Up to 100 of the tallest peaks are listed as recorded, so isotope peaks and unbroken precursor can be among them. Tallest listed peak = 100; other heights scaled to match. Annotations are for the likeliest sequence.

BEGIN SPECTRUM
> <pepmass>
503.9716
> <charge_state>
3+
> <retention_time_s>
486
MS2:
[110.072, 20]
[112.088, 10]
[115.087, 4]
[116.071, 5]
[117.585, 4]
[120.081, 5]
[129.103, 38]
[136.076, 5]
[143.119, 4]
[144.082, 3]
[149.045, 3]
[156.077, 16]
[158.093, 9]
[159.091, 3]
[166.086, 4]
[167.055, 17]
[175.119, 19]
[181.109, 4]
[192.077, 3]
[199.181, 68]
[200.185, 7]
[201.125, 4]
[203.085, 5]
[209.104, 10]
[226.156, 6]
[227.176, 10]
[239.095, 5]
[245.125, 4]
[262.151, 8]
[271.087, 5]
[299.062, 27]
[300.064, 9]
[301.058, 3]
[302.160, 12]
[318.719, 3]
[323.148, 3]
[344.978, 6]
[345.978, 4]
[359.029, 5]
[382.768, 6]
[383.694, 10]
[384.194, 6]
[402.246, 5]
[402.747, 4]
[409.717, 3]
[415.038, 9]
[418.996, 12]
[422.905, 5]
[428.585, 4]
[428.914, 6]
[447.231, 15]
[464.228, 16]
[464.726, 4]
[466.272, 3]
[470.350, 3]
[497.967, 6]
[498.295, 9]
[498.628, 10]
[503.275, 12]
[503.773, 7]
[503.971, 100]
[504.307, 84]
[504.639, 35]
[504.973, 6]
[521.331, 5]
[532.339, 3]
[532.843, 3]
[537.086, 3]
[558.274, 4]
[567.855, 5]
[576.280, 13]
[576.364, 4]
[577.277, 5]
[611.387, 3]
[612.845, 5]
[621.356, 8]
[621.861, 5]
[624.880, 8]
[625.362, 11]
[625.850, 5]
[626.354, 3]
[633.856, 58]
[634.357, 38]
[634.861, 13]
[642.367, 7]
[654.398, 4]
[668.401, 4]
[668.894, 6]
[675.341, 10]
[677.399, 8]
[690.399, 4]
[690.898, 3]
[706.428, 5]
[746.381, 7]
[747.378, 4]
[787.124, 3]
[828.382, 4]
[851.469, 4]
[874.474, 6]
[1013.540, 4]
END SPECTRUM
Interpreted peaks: 112.088 imm. R-NH3, 158.093 y1-NH3, 175.119 y1, 199.181 a2, 200.185 a2 13C, 227.176 b2, 245.125 y2-NH3, 262.151 y2, 318.719 b5++, 382.768 b6++, 428.585 y11+++, 447.231 y4, 497.967 parent-H2O+++, 498.295 parent-NH3+++, 498.628 parent-NH3+++ 13C, 503.971 parent+++, 504.307 parent+++ 13C, 504.639 parent+++ 13C2, 504.973 parent+++ 13C3, 532.339 b9++, 532.843 b9++ 13C, 567.855 b10++, 576.280 y5, 624.880 b11++, 633.856 y11-NH3++, 634.357 y11-NH3++ 13C, 634.861 y11-NH3++ 13C2, 642.367 y11++, 668.401 b12++, 675.341 y6, 690.399 y12-NH3++, 690.898 y12-NH3++ 13C, 746.381 y7, 747.378 y7 13C, 874.474 y8, 1013.540 y9-NH3
Leading candidate: LLPRRKAVEANSR (prob. 0.99)
Calculated monoisotopic mass: 1508.8899 Da; Mass error: +2.0 ppm; Measured neutral mass: 1508.893 Da; Cleavage: one end was not made by the enzyme; Stretches of unproven order: P3-R5

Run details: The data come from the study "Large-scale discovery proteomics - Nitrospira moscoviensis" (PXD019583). The sample was prepared from Nitrospira moscoviensis. The sample: strain: M-1; genome: NZ_CP011801.1; material: cells; medium: NOB mineral salts medium with nitrite; setting: membrane bioreactor, steady state; extract: membrane protein fraction (DDM solubilised). Digestion protease: chymotrypsin. The mass spectrometer used for acquisition was Q Exactive.